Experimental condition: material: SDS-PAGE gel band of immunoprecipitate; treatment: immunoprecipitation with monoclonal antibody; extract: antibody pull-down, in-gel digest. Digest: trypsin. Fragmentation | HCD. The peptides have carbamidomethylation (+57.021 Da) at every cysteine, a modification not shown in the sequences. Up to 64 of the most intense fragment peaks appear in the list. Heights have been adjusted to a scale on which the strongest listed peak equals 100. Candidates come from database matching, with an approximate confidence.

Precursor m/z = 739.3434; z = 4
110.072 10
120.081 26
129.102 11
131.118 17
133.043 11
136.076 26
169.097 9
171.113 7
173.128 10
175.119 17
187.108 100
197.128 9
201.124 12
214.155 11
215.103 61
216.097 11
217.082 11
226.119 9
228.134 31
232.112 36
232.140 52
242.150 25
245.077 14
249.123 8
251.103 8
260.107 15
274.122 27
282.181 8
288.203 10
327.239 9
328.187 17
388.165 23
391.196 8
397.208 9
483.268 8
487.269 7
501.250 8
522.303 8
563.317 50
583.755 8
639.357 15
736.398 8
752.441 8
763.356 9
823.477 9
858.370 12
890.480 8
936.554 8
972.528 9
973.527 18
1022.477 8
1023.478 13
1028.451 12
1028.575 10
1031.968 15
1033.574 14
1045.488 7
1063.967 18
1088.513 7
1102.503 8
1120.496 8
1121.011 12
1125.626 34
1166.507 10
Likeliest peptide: DVLCVQIAGLCHDLGHGPFSHM[Oxidation]FDGR
Estimated probability: 90%
Calculated monoisotopic mass: 2953.3422 Da; Matched intensity: 41%; Backbone bonds with an ion: 7 of 25; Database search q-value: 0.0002; From protein: Deoxynucleoside triphosphate triphosphohydrolase SAMHD1 (SAMHD1, Q9Y3Z3); Taxon: Homo sapiens; Observed mass: 2953.344 Da
Fragment matches: 187.108: a2, 215.103: b2, 232.140: y2, 120.081: immonium F, 242.150: int(IAG), 388.165: int(CVQ), 1063.967: y19++, 175.119: y1, 328.187: b3, 1031.968: y19-CH4SO++, 1028.451: y18++, 133.043: immonium C(cam), 110.072: immonium H, 1166.507: y10, 501.250: int(LCVQ), 583.755: y10++, 1102.503: y10-CH4SO, 1045.488: y9-CH4SO